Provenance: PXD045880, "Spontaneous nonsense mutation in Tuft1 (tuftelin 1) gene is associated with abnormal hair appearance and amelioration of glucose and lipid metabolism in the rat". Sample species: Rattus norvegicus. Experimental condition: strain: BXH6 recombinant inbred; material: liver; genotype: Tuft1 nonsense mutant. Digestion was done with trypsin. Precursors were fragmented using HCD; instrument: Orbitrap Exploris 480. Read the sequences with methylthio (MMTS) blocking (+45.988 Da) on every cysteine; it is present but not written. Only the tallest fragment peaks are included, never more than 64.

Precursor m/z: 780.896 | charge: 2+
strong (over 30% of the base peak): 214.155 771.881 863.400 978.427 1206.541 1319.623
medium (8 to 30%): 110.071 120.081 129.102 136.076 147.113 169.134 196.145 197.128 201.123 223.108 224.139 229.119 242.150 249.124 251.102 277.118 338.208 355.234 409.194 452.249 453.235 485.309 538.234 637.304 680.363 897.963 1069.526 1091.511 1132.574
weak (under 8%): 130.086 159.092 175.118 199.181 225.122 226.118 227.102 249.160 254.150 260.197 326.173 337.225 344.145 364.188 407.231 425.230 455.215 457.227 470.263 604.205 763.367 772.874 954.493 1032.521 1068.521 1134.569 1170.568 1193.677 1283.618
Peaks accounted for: 129.102: y1-H2O, 130.086: y1-NH3, 147.113: y1, 201.123: int(LD-CO), 214.155: a2, 224.139: b2-H2O, 225.122: b2-NH3, 227.102: int(PE), 229.119: int(LD), 242.150: b2, 260.197: y2, 326.173: int(LDP), 337.225: b3-H2O, 338.208: b3-NH3, 344.145: int(DLD), 355.234: b3, 409.194: y3, 452.249: b4-H2O, 453.235: b4-NH3, 455.215: int(LDPE), 457.227: int(LDLD), 470.263: b4, 538.234: y4, 637.304: y5, 680.363: b6-H2O, 771.881: precursor-H2O++, 863.400: y7, 978.427: y8, 1091.511: y9, 1134.569: b10-H2O, 1206.541: y10, 1319.623: y11
Peptide: QLLDLDPEVECLK (prob. 90%)
Mods: only the fixed ones
Calculated mass: 1559.7575 Da
Matched intensity: 66%
Backbone bonds with an ion: 10 of 12
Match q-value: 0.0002
Source protein: Golgi phosphoprotein 3 (Golph3, Q9ERE4)
Protein positions: 270-282
Organism: Rattus norvegicus
Observed mass: 1559.777 Da